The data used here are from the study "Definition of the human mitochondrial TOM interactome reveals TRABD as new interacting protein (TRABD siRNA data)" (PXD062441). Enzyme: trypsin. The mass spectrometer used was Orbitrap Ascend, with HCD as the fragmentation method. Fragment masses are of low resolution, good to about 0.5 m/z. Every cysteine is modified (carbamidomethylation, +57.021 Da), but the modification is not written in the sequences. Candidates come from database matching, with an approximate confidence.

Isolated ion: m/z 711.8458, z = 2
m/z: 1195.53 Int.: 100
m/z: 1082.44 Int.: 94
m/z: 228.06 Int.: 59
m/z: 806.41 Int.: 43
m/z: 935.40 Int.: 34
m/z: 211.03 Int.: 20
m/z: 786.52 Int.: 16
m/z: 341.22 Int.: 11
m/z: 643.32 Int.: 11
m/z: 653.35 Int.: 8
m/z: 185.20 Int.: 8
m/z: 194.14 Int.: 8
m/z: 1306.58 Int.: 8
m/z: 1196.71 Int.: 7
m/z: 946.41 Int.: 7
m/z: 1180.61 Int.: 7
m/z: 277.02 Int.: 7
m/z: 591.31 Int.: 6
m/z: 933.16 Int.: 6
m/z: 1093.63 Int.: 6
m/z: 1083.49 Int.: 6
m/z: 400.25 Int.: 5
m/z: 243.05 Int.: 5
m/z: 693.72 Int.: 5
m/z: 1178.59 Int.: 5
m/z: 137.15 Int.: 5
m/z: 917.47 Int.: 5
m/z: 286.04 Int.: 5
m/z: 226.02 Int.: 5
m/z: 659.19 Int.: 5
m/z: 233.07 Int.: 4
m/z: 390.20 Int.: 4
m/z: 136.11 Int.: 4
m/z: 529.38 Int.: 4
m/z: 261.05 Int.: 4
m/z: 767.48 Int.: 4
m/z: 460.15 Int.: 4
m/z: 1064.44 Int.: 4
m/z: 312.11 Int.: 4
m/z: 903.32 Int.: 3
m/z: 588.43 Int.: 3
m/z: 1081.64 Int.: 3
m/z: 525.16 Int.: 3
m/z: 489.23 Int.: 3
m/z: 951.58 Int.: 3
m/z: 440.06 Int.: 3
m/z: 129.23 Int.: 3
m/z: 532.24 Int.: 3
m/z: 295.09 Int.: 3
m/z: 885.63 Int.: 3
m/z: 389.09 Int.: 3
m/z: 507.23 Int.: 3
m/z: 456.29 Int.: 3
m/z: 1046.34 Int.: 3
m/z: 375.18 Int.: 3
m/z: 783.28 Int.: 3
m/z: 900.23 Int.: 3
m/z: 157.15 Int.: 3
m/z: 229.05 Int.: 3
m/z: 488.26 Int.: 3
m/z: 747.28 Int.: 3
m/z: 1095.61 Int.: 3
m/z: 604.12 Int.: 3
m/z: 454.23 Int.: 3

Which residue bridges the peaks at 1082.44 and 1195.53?
The difference is 113.09, which corresponds to leucine or isoleucine (L/I), residue mass 113.08.

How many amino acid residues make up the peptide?
It has 11 residues.

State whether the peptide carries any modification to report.
Yes. Reportable: a heavy SILAC label on R11.

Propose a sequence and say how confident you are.
VQIFEYNENTR[+10.0083]
P(correct): 99%

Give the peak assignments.
ion	m/z
y(1)	185.20
y(2)	286.04
y(3)	400.25
y(4)	529.38
y(5)	643.32
y(6)	806.41
y(7)	935.40
y(8)	1082.44
y(9)	1195.53
b(2)	228.06
b(3)	341.22
b(4)	488.26
y(7)-H2O	917.47
y(8)-H2O	1064.44
y(9)-NH3	1178.59
y(10)-NH3	1306.58
b(2)-NH3	211.03
immonium Y	136.11
y(8) 13C	1083.49
y(9) 13C	1196.71

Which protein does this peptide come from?
Nucleoporin SEH1 (SEH1L, Q96EE3), residues 197 to 207.

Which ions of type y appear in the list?
y1, y2, y3, y4, y5, y6, y7, y8 and y9.